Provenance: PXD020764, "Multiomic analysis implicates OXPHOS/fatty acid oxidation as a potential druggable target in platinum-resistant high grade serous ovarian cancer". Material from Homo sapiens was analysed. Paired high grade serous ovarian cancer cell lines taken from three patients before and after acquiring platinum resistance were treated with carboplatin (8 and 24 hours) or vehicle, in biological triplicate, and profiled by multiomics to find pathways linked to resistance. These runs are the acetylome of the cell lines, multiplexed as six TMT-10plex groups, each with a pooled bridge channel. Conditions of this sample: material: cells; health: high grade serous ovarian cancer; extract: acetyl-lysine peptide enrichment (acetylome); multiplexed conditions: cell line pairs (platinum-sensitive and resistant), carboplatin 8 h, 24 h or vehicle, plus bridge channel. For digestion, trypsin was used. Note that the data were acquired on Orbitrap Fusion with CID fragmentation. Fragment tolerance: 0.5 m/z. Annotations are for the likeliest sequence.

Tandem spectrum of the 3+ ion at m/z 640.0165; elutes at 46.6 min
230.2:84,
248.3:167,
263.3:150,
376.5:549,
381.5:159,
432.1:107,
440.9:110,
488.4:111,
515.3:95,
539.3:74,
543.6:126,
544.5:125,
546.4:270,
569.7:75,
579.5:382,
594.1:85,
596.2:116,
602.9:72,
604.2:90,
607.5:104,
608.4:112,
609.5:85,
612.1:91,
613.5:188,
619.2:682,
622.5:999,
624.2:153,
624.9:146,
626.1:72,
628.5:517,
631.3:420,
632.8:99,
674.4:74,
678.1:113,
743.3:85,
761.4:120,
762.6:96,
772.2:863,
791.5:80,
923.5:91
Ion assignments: 622.5: b9++, 772.2: b11++, 376.5: y1+, 579.5: b8++, 546.4: y2+, 543.6: b7++, 761.4: y4+, 923.5: b6+, 674.4: y3+
Peptide: (tmt)-DISTNYYASQK(ac)K(tmt) [confident, 99%]
Molecular formula: C80[13C]8H138N18[15N]2O27
Calculated mass: 1917.0249 Da
Error: +1.4 ppm
Share of listed intensity explained: 43%
Bonds covered: 6 of 11
Species: Homo sapiens
Precursor neutral mass: 1917.028 Da
Residues the ladder does not order: D1-Y6